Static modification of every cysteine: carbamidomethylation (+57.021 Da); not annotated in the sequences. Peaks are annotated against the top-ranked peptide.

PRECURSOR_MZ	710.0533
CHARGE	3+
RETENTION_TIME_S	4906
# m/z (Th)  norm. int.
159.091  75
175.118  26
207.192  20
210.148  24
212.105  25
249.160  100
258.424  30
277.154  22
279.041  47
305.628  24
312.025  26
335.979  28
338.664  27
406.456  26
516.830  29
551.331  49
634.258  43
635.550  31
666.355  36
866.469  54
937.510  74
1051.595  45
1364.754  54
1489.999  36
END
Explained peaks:
551.331: y4+
666.355: y5+
866.469: y7+
937.510: y8+
1364.754: y13+
277.154: b2+
249.160: a2+
159.091: immonium W
Call: LYSTWIGGSILASLDTFRK, highly likely, 90%
Elemental formula: C99H154N24O28
Precursor error: +0.8 ppm
Share of listed intensity explained: 49%
Backbone bonds with an ion: 6 of 18
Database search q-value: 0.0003
Measured neutral mass: 2127.138 Da
Order taken from the database: L1-Y2, S3-I6, G7-L11, S13-L14, T16-K19

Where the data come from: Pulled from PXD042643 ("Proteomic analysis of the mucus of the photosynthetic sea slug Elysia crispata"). The material is from Elysia crispata. Mucus extracted in Tris/urea/SDS buffer, reduced, alkylated, acetone-precipitated; SDS-PAGE, in-gel trypsin digestion; nanoLC (EASY-Spray C18, 120 min gradient) on Q Exactive Orbitrap MS/MS. The protein sample was treated with trypsin for digestion. Acquisition details: instrument Q Exactive, fragmentation HCD.